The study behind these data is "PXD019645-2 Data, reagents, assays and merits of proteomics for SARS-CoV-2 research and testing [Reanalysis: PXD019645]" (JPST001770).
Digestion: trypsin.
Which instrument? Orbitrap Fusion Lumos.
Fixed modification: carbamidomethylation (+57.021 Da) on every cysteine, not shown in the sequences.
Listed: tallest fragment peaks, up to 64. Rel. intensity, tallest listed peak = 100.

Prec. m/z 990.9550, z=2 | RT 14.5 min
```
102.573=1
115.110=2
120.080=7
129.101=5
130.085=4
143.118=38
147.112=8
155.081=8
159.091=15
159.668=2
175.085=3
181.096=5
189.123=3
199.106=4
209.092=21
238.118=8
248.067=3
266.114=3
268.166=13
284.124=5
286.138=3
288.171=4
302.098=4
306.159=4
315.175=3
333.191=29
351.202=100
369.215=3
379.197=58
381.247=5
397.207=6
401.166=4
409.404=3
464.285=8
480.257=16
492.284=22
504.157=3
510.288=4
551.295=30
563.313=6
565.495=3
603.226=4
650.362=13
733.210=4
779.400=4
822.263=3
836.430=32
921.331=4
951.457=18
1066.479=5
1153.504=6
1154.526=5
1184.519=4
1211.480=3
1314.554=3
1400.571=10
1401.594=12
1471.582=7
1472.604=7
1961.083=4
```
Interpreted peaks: 147.112 is y1 +K, 333.191 is y2 +W, 480.257 is y3 +F, 551.295 is y4 +A, 650.362 is y5 +V, 779.400 is y6 +E, 836.430 is y7 +G, 951.457 is y8 +D, 1066.479 is y9 +D, 1153.504 is y10 +S, 1400.571 is y12 +SC, 284.124 is b3 +EPG, 397.207 is b4 +L, 510.288 is b5 +L, 129.101 is y1-H2O, 130.085 is y1-NH3, 209.092 is b2-H2O, 266.114 is b3-H2O, 379.197 is b4-H2O, 492.284 is b5-H2O, 563.313 is b6-H2O, 199.106 is a2, 155.081 is int. PG, 248.067 is int. SC, 268.166 is int. PGL, 286.138 is int. GEV, 302.098 is int. DGE, 381.247 is int. PGLL, 401.166 is int. DGEV, 120.080 is immonium F, 159.091 is immonium W
Candidate: EPGLLASCSDDGEVAFWK
Certainty: 99%
Other contenders: n/a
Mods: only the fixed ones | Precursor error: +1.0 ppm | Intensity explained: 60% | Backbone bonds with an ion: 14 of 17 | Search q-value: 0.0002 | Precursor neutral mass: 1979.895 Da | Order not fixed by the main ion series: E1-G3, S7-C8